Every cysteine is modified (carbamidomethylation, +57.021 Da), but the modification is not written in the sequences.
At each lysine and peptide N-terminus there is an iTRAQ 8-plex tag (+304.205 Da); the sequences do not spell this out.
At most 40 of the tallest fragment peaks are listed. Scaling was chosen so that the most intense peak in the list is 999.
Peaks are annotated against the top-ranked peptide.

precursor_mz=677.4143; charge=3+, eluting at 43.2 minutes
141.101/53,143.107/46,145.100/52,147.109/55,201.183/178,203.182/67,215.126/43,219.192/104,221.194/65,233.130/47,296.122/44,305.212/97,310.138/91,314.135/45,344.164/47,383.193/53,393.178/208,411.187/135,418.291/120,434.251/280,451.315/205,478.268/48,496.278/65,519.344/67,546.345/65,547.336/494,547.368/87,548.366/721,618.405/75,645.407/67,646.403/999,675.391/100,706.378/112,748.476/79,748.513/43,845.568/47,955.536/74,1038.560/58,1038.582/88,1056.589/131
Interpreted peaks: {"y1 +K": 451.315, "y2 +P": 548.366, "y4 +SL": 748.476, "b1 +E": 434.251, "b2 +L": 547.336, "b3 +V": 646.403, "b6 +PPD": 955.536, "b7 +T": 1056.589, "b7-18": 1038.582, "a2": 519.344, "a3": 618.405, "int PPD": 310.138, "int PPDT": 411.187, "intact tag": 305.212}
Rank 1: ELVPPDTLLSLPK
Conf.: 0.99
Formula: C80[13C]14H160N20[15N]2O26; Share of listed intensity explained: 65%; Bond coverage: 8 of 12; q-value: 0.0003

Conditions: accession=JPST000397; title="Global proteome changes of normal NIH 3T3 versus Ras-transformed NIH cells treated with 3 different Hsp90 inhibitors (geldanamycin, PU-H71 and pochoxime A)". Sample organism: Mus musculus. Protease used: trypsin. The mass spectrometer used for acquisition was TripleTOF 5600.